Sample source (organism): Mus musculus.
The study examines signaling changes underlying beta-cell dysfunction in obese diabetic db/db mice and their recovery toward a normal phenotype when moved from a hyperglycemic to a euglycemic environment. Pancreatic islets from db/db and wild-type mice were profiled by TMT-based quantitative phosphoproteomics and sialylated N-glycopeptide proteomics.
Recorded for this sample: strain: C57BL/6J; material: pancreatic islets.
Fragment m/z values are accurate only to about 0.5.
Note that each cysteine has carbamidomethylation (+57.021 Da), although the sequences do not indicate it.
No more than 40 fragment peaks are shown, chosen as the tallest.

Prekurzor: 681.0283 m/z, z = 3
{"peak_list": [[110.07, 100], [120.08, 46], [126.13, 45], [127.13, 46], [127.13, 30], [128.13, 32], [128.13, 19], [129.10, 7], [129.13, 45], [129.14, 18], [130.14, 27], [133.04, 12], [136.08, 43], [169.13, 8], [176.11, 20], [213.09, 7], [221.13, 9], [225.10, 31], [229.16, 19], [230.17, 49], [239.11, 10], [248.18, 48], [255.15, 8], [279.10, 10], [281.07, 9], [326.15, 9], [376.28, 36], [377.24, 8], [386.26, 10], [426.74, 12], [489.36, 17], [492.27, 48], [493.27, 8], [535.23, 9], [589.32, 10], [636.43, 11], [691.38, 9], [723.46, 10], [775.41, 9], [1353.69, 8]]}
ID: KTFDPVKIDLLT(ph)DQVTK - 85%; alternatively other - 15%
PTMs: phosphorylation on T12; Formula: C89H150N21O31P; Precursor mass error: +4.2 ppm; Explained intensity: 31%; Bond coverage: 6 of 16; Species: Mus musculus; Observed mass: 2040.063 Da
Peak identities:
  120.08 imm(F)
  129.13 y1-H2O
  213.09 b2-NH3
  230.17 b2
  248.18 y2
  386.26 y6++
  492.27 b4
  493.27 b4 iso1
  589.32 b5
  1353.69 y11